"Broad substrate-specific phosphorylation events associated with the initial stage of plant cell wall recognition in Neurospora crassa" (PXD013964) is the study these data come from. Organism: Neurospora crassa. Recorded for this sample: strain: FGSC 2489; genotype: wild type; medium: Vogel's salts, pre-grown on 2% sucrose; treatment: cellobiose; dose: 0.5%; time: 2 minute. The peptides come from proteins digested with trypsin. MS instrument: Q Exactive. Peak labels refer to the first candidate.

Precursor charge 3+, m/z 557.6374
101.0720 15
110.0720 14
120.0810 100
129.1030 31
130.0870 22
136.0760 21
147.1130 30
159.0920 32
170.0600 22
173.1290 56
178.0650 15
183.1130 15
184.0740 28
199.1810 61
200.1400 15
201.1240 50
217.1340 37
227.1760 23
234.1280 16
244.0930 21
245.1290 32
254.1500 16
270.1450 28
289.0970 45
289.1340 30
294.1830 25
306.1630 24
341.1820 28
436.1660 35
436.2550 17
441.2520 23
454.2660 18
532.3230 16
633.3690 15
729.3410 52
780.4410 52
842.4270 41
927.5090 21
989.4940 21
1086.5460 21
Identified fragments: 101.0720 [imm Q], 120.0810 [imm F], 129.1030 [y1-H2O], 130.0870 [y1-NH3], 147.1130 [y1], 199.1810 [a2], 227.1760 [b2], 294.1830 [y2], 436.1660 [int. C[+57.0215]QF], 441.2520 [y3], 729.3410 [y5], 842.4270 [y6], 989.4940 [y7], 1086.5460 [y8]
Proposed peptide: ILSLSAPFIC[+57.0215]QFFK (99%)
Formula: C81H123N17O19S
Theoretical neutral mass: 1669.8902 Da
Precursor error: +0.1 ppm
Share of listed intensity explained: 42%
Bond coverage: 8 of 13
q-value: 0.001
Taxon: Neurospora crassa
Specificity: one end was not made by the enzyme